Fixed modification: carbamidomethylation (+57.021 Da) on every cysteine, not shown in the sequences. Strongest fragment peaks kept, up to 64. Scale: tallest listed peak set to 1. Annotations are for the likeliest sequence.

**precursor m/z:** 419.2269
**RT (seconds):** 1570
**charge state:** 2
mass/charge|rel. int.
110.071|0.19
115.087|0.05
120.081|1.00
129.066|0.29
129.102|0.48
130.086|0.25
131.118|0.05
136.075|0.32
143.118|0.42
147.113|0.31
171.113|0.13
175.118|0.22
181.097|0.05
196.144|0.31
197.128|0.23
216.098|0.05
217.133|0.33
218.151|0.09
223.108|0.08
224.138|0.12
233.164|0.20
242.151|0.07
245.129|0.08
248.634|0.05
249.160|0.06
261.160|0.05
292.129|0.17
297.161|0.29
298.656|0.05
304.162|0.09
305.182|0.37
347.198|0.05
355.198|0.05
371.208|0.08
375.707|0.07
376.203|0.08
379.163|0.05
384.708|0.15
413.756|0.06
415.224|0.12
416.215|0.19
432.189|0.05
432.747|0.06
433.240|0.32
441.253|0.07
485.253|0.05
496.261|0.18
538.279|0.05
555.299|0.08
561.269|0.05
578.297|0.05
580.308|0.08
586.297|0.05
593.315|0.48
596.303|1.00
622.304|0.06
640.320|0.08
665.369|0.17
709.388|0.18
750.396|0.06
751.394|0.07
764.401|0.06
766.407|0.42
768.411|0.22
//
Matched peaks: y1 +K (147.113), y3 +AS (305.182), y4 +Q (433.240), y5 +Y (596.303), y5²⁺ (298.656), y6 +L (709.388), y6²⁺ (355.198), b2 +QL (242.151), y1-H2O (129.102), y1-NH3 (130.086), y4-NH3 (416.215), y5-H2O (578.297), b2-H2O (224.138), b5-H2O (586.297), imm(Y) (136.075)
Rank 1: QLYQASK
Confidence: 99%
Modified residues: none
Explained intensity: 34%
Bond coverage: 5 of 6
Taxon: Homo sapiens

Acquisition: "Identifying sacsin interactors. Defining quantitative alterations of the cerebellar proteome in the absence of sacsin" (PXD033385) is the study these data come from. The study covers Homo sapiens and Mus musculus. Sample details: strain: C57BL/6; material: cerebellum; genotype: Sacs knockout; extract: whole tissue lysate (8 M urea); method: Orbitrap Exploris 480. Enzymatic digestion was performed using trypsin. How were the ions fragmented? By HCD.